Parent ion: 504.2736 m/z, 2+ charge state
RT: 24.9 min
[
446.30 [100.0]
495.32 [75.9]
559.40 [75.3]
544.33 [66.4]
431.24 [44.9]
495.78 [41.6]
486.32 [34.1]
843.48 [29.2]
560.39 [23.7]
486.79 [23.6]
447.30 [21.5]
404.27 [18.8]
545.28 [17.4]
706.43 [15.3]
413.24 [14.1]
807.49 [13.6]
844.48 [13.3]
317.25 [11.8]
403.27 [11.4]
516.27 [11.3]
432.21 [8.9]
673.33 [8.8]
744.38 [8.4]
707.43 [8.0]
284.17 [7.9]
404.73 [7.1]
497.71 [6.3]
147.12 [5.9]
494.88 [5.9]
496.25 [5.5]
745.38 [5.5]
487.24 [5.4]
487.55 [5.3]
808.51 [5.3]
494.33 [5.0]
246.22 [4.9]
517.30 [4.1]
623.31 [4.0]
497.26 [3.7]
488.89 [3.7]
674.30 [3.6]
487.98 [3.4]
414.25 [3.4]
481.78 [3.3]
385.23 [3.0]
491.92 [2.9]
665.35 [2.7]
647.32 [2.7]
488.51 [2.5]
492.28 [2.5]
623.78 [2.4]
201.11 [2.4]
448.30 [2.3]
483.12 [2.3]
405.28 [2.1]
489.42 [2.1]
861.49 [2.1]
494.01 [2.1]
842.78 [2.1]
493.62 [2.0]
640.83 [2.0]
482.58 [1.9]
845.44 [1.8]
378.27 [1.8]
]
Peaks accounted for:
* 147.12 = y1
* 201.11 = b2
* 246.22 = y2
* 284.17 = b3-H2O
* 317.25 = y3
* 404.27 = y7 2+
* 431.24 = b4-H2O
* 432.21 = b4-H2O M+1
* 446.30 = y4
* 447.30 = y4 M+1
* 495.32 = parent-H2O 2+
* 544.33 = b5-H2O
* 545.28 = b5-H2O M+1
* 559.40 = y5
* 560.39 = y5 M+1
* 673.33 = b6-H2O
* 674.30 = b6-H2O M+1
* 706.43 = y6
* 707.43 = y6 M+1
* 744.38 = b7-H2O
* 807.49 = y7
* 808.51 = y7 M+1
* 843.48 = b8-H2O
* 844.48 = b8-H2O M+1
Possible identities:
#1 EATFIEAVK | secure, 99%
Elemental formula: C46H74N10O15
Monoisotopic mass: 1006.5335 Da
Explained intensity: 70%
Bonds covered: 7 of 8
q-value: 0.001
Taxon: Bifidobacterium longum
Precursor neutral mass: 1006.533 Da
Residues whose order the peaks leave open: E1-A2

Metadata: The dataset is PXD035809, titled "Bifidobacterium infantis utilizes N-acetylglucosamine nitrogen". Species listed for the study: Bifidobacterium longum subsp. infantis and Bifidobacterium longum subsp. infantis ATCC 15697 = JCM 1222 = DSM 20088. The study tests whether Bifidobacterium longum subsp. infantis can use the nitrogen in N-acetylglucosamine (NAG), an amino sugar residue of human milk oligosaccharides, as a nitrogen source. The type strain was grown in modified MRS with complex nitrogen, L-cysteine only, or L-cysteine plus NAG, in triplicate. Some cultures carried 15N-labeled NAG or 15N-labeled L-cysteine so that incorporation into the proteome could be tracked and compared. Recorded for this sample: strain: ATCC 15697 (UMA 272); material: cells; medium: modified MRS with L-cysteine 0.03% only; time: mid-exponential phase. For digestion, trypsin was used. Data were collected on Orbitrap Fusion. Fragment tolerance: 0.5 m/z.